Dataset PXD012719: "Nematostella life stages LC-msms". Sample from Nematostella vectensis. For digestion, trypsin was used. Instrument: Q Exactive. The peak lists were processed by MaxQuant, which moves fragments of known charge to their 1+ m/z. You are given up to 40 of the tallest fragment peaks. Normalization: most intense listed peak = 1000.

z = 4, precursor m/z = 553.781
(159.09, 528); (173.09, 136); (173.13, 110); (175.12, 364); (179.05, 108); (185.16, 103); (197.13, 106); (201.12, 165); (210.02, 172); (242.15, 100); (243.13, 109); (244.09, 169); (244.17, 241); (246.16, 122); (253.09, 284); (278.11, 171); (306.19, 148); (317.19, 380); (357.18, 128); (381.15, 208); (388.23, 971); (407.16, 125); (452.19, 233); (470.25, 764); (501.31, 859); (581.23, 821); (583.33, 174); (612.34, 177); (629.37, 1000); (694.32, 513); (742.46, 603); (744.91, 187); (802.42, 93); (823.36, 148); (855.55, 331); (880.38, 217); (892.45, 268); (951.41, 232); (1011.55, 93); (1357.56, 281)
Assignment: DHQAELEGAYNELLQLAAAR (almost certain)
PTMs: none
Elemental formula: C95H150N28O33
Monoisotopic mass: 2211.0920 Da
Matched intensity: 72%
Bond coverage: 16 of 19
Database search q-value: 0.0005
Protein match: Spectrin beta chain (NEMVEDRAFT_v1g165235, A7S1C0)
Protein positions: 584-603
Measured neutral mass: 2211.095 Da
Order not fixed by the main ion series: D1-H2, Y10-E12
Interpreted peaks:
y1 +R: 175.12
y2 +A: 246.16
y3 +A: 317.19
y4 +A: 388.23
y5 +L: 501.31
y6 +Q: 629.37
y7 +L: 742.46
y8 +L: 855.55
b2 +DH: 253.09
b3 +Q: 381.15
b4 +A: 452.19
b5 +E: 581.23
b6 +L: 694.32
b7 +E: 823.36
b8 +G: 880.38
b9 +A: 951.41
b12 +YNE: 1357.56
y6-NH3: 612.34
int(LQ): 242.15
int(EL): 243.13
int(NE): 244.09
int(YN): 278.11
int(NEL): 357.18
int(YNE): 407.16